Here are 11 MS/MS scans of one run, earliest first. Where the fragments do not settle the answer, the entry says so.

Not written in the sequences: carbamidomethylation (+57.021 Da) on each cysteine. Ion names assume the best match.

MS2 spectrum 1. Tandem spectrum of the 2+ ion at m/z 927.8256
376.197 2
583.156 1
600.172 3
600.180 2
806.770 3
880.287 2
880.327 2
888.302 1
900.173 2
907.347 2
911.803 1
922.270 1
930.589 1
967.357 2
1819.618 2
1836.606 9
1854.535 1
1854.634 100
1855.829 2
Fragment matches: y4 at 376.197 | y8 at 880.327 | y9 at 967.357 | y16^2 at 806.770 | b5 at 600.180 | b9 at 888.302 | b5-NH3 at 583.156 | precursor at 1854.634
Ranking:
#1 NQGGY(ph)GGSSSSSSY(ph)GSGR	less likely
#2 NQGGY(ph)GGSSSSS(ph)SYGSGR	less likely
#3 NQGGY(ph)GGSSSS(ph)SSYGSGR	less likely
#4 NQGGY(ph)GGSSSSSS(ph)YGSGR	less likely
Same sequence; the site is what is uncertain.
Measured neutral mass: 1853.637 Da

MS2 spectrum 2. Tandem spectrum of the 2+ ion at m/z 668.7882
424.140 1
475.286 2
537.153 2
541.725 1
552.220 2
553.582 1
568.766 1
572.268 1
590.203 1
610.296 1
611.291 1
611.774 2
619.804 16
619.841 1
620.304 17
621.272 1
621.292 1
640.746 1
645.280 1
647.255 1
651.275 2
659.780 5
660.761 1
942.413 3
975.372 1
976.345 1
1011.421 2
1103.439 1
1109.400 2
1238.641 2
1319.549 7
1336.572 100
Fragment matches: y4 at 475.286 | y7 at 942.413 | y8 at 1109.400 | b7 at 975.372 | b8 at 1103.439 | b8^2 at 552.220 | y8-H3PO4 at 1011.421 | precursor-H3PO4^2 at 619.804 | precursor-H2O^2 at 659.780 | precursor at 1336.572 | precursor-H3PO4^2 iso1 at 620.304
Ranking:
#1 KVS(ph)Y(ph)SHIQSK	more likely than not
#2 KVS(ph)YS(ph)HIQSK	less likely
#3 KVSY(ph)S(ph)HIQSK	less likely
Same sequence; the site is what is uncertain.
Measured neutral mass: 1335.562 Da

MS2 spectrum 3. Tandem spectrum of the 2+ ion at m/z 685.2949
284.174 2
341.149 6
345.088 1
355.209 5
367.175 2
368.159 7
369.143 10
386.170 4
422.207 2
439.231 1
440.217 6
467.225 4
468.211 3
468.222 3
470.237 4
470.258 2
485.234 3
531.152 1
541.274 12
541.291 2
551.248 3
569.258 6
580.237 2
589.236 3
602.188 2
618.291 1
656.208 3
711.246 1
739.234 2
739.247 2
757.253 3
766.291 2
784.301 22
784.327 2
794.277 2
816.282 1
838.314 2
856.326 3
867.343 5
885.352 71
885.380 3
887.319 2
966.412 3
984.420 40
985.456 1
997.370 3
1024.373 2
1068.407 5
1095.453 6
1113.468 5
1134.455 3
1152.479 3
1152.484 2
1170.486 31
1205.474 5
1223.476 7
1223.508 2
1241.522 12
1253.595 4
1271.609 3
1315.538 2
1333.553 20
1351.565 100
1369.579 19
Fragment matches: y2 at 284.174 | y3 at 355.209 | y4 at 470.237 | y5 at 541.274 | y6 at 784.301 | y7 at 885.352 | y8 at 984.420 | y9 at 1113.468 | y10 at 1170.486 | y11 at 1241.522 | b4 at 386.170 | b5 at 485.234 | b11 at 1223.476 | y6-H2O at 766.291 | y7-H2O at 867.343 | y8-H2O at 966.412 | y9-H2O at 1095.453 | y10-H2O at 1152.479 | y11-H2O at 1223.508 | b4-H2O at 368.159 | b4-NH3 at 369.143 | b5-H2O at 467.225 | b5-NH3 at 468.211 | b6-NH3 at 569.258 | b9-H2O at 997.370 | b10-H2O at 1068.407 | b11-H2O at 1205.474 | precursor at 1369.579 | internal TY(ph) at 345.088 | internal TY(ph)AD at 531.152
Ranking:
#1 QAGEVTY(ph)ADAHK	almost certain
PTMs: phosphorylation on Y7 | Error: +3.0 ppm | Share of listed intensity explained: 61% | Measured neutral mass: 1368.575 Da | Order taken from the database: none

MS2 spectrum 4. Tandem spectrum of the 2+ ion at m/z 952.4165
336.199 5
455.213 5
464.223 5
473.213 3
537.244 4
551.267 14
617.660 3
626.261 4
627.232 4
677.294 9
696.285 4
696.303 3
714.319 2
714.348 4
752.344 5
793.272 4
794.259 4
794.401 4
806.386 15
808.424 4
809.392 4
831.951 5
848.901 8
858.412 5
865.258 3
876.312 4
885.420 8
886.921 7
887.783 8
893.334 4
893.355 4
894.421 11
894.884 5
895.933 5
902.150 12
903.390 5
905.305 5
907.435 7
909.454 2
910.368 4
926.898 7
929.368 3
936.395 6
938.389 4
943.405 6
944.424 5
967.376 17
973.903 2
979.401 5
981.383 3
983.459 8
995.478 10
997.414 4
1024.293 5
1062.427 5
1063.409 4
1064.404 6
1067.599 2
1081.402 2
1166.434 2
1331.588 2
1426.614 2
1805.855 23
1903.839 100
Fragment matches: y5 at 551.267 | y8 at 806.386 | y9 at 907.435 | y13 at 1331.588 | b8 at 910.368 | b9 at 997.414 | b7-NH3 at 794.259 | b8-NH3 at 893.334 | b9-H2O at 979.401 | b10-NH3 at 1081.402 | precursor-H2O^2 at 943.405 | precursor at 1903.839
Ranking:
#1 QNQTTS(ph)AVSTPASSETSK	more likely than not
#2 QNQTT(ph)SAVSTPASSETSK	less likely
#3 QNQT(ph)TSAVSTPASSETSK	less likely
Same sequence; the site is what is uncertain.
Measured neutral mass: 1902.818 Da

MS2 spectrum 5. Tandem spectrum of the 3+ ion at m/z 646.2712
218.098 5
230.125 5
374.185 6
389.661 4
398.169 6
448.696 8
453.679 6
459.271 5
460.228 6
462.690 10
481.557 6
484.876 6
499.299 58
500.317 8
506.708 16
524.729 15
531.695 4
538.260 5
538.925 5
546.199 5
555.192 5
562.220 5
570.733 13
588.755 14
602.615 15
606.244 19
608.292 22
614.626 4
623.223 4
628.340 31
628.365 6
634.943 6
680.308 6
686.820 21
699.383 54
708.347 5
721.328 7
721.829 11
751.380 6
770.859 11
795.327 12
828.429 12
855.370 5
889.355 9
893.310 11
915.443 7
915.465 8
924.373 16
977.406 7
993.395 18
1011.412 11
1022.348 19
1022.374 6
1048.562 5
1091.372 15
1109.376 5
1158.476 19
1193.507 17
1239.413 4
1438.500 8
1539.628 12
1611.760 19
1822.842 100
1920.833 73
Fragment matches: y4 at 499.299 | y5 at 628.340 | y6 at 699.383 | y7 at 828.429 | y8 at 915.443 | b7 at 893.310 | b8 at 1022.348 | b9 at 1109.376 | b9^2 at 555.192 | b12 at 1438.500 | b7-H3PO4 at 795.327 | b7-H3PO4^2 at 398.169 | b8-H3PO4 at 924.373 | b8-H3PO4^2 at 462.690 | b9-H3PO4 at 1011.412 | b9-H2O at 1091.372 | b10-H3PO4^2 at 570.733 | b11-H3PO4^2 at 606.244
Ranking:
#1 (pyro)-QAREES(ph)EESEAEPVQR	highly likely
PTMs: cyclisation to pyroglutamate on the N-terminus and phosphorylation on S6 | Error: +3.6 ppm | Share of listed intensity explained: 36% | Measured neutral mass: 1935.792 Da | Order taken from the database: Q1-E7, P13-R16

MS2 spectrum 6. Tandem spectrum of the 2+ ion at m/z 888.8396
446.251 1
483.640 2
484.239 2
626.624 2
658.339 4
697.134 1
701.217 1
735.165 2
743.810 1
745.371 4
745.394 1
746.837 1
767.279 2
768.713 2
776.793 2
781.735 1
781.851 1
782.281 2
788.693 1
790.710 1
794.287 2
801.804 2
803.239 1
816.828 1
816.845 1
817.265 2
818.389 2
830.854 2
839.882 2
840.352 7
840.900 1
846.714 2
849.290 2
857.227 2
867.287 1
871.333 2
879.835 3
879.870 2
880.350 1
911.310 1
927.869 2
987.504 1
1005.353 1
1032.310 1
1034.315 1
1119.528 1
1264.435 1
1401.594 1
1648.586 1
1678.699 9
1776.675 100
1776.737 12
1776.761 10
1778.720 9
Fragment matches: y6 at 658.339 | y7 at 745.371 | y9 at 987.504 | y14^2 at 801.804 | b9 at 1032.310 | precursor-H2O^2 at 879.835 | precursor at 1776.675
Ranking:
#1 SSGHS(ph)SS(ph)ELSPDAVEK	less likely
#2 SSGHS(ph)S(ph)SELSPDAVEK	less likely
#3 SSGHSS(ph)S(ph)ELSPDAVEK	less likely
#4 S(ph)SGHSSS(ph)ELSPDAVEK	less likely
Same sequence; the site is what is uncertain.
Measured neutral mass: 1775.665 Da

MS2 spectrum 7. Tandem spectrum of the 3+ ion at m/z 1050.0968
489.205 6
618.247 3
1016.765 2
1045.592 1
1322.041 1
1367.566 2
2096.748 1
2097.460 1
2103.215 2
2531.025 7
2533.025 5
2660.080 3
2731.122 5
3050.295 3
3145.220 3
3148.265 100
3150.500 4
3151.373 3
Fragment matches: y21 at 2531.025 | y22 at 2660.080 | y23 at 2731.122 | b4 at 489.205 | b5 at 618.247 | y22-NH3^2 at 1322.041 | precursor at 3148.265
Ranking:
#1 (ac)-M(ox)EVAEPSS(ph)PTEEEEEEEEHSAEPRPR	less likely
#2 (ac)-M(ox)EVAEPSSPTEEEEEEEEHS(ph)AEPRPR	less likely
#3 (ac)-M(ox)EVAEPS(ph)SPTEEEEEEEEHSAEPRPR	less likely
#4 (ac)-M(ox)EVAEPSSPT(ph)EEEEEEEEHSAEPRPR	less likely
Same sequence; the site is what is uncertain.
Measured neutral mass: 3147.269 Da

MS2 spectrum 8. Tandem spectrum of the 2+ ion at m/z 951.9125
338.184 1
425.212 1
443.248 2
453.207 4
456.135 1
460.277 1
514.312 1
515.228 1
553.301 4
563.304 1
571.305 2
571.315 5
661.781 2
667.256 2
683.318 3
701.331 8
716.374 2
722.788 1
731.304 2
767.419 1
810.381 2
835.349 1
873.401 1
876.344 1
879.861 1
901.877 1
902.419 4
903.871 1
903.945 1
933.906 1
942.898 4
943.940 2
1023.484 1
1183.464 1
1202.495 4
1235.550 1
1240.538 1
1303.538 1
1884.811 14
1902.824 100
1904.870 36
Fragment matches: y5 at 563.304 | y10 at 1202.495 | y11 at 1303.538 | b3 at 338.184 | b4 at 453.207 | b6 at 701.331 | b6-H2O at 683.318 | a4 at 425.212 | precursor-H2O^2 at 942.898 | precursor at 1902.824
Ranking:
#1 VHTDFTPS(ph)PYDTDSLK	more likely than not
#2 VHTDFTPSPY(ph)DTDSLK	less likely
Same sequence; the site is what is uncertain.
Measured neutral mass: 1901.810 Da

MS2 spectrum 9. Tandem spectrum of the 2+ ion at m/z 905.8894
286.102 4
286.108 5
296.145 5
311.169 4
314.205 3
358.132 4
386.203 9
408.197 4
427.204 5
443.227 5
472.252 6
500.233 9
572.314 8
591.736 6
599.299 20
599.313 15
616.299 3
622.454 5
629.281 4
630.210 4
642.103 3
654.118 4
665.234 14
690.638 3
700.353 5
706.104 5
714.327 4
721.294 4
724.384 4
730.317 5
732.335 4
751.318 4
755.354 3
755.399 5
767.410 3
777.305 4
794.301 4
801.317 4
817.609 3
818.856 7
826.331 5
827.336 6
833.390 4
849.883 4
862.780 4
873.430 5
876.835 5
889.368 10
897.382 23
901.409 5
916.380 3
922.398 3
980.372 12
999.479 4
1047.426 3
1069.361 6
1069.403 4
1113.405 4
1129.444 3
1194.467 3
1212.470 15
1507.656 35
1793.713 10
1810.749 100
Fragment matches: y4 at 665.234 | y7 at 980.372 | y9 at 1212.470 | y12 at 1507.656 | y13^2 at 818.856 | b5 at 500.233 | b6 at 599.299 | b7 at 700.353 | y7-CH4SO at 916.380 | y8-CH4SO at 1047.426 | y9-H2O at 1194.467 | b3-H2O at 286.102 | b10-H2O at 999.479 | precursor-NH3^2 at 897.382 | precursor at 1810.749
Ranking:
#1 SSEPVVTMSVEY(ph)QM(ox)K	almost certain
PTMs: phosphorylation on Y12 and oxidation on M14 | Error: +4.2 ppm | Share of listed intensity explained: 52% | Measured neutral mass: 1809.764 Da | Order taken from the database: P4-V5, S9-E11, Y12-K15

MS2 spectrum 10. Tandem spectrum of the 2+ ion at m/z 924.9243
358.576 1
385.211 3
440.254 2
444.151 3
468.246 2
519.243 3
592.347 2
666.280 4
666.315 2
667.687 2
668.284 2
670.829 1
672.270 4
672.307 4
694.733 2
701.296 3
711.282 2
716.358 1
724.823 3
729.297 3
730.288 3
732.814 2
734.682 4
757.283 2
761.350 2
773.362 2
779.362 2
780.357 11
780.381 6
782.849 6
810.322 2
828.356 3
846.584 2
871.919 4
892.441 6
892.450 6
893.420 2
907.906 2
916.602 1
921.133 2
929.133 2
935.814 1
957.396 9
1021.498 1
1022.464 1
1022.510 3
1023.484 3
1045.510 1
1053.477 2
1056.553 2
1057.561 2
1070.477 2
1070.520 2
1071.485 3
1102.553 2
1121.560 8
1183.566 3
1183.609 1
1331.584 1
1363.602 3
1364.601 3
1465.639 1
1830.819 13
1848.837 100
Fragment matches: y5 at 519.243 | y6 at 666.280 | y7 at 779.362 | y8 at 892.441 | y9 at 1021.498 | y11 at 1363.602 | y12^2 at 732.814 | b4 at 385.211 | b6 at 729.297 | b7 at 828.356 | b8 at 957.396 | b9 at 1070.477 | b10 at 1183.566 | y7-H2O at 761.350 | y10-CH4SO at 1056.553 | y10-H2O at 1102.553 | y13-H2O^2 at 773.362 | b5-H2O at 468.246 | b6-H2O at 711.282 | a6 at 701.296 | precursor at 1848.837 | y10-CH4SO iso1 at 1057.561 | b9 iso1 at 1071.485 | y11 iso1 at 1364.601
Ranking:
#1 VGEVTY(ph)VELLM(ox)DAEGK	almost certain
PTMs: phosphorylation on Y6 and oxidation on M11 | Error: +4.1 ppm | Share of listed intensity explained: 58% | Measured neutral mass: 1847.834 Da | Order taken from the database: V1-V4, D12-K16

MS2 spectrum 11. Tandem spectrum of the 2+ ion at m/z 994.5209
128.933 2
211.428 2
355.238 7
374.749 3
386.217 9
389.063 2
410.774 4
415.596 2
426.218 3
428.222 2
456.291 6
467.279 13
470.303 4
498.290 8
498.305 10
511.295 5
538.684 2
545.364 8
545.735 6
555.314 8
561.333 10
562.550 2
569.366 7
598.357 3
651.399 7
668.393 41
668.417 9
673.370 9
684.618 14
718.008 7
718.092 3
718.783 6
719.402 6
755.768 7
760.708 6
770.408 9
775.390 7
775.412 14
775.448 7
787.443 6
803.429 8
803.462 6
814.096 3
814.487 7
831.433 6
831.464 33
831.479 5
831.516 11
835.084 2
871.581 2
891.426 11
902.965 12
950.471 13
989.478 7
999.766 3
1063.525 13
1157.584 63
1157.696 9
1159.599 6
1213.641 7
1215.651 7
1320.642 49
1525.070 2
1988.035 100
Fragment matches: y7 at 775.390 | y9 at 989.478 | y11 at 1157.584 | y12 at 1320.642 | b5 at 498.290 | b6 at 555.314 | b7 at 668.393 | b8 at 831.464 | b12 at 1213.641 | y18-NH3^2 at 950.471 | a8 at 803.462 | precursor at 1988.035
Ranking:
#1 AIAELGIYPAVDPLDSTSR	highly likely
PTMs: none | Error: +0.5 ppm | Share of listed intensity explained: 51% | Measured neutral mass: 1987.027 Da | Order taken from the database: A1-L5, P9-A10, V11-D12, P13-R19

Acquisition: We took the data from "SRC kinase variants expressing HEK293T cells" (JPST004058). Taxonomy: Homo sapiens. Conditions of this sample: strain: HEK293T; material: cell lysate; extract: TiO2 phosphopeptide enrichment. Enzymatic digestion was performed using trypsin.